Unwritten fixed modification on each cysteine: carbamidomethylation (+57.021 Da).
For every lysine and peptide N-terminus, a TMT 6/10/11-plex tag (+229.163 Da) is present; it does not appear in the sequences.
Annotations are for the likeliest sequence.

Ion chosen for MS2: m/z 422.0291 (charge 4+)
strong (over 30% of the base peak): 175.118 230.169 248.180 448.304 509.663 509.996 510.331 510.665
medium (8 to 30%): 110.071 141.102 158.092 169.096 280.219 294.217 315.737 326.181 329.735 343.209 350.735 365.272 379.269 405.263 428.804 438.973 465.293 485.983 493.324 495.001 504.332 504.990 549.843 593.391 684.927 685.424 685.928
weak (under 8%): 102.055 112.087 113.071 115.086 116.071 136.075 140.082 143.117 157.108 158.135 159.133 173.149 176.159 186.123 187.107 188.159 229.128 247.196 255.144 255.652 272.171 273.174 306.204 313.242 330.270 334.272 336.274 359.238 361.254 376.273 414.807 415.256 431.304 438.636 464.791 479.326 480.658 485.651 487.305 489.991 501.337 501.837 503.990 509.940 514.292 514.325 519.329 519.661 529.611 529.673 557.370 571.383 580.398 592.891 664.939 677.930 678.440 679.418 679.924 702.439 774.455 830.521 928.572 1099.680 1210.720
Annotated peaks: 102.06 E immonium, 112.09 R-NH3 immonium, 157.11 y1-H2O, 158.09 y1-NH3, 175.12 y1, 229.13 y2-NH3, 230.17 cleaved tag, 294.22 b1++, 326.18 y3-NH3, 329.74 b2++, 343.21 y3, 350.74 y4++, 379.27 b3++, 415.26 y5++, 428.80 b4++, 448.30 b6+++, 464.79 y6++, 465.29 y6++ M+1, 480.66 b7+++, 493.32 b5++, 504.33 b8+++, 514.33 y7++, 549.84 y8++, 928.57 y6
Best hit: KAVVEKPAR
Confidence: secure, 99%
PTMs: only the fixed ones
Chemical formula: C68[13C]12H140N17[15N]3O18
Residues the ladder does not order: none

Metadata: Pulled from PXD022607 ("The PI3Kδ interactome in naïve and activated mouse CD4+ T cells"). The origin of the sample is Mus musculus. The sample was digested using trypsin. Data were collected with HCD fragmentation on Q Exactive Plus.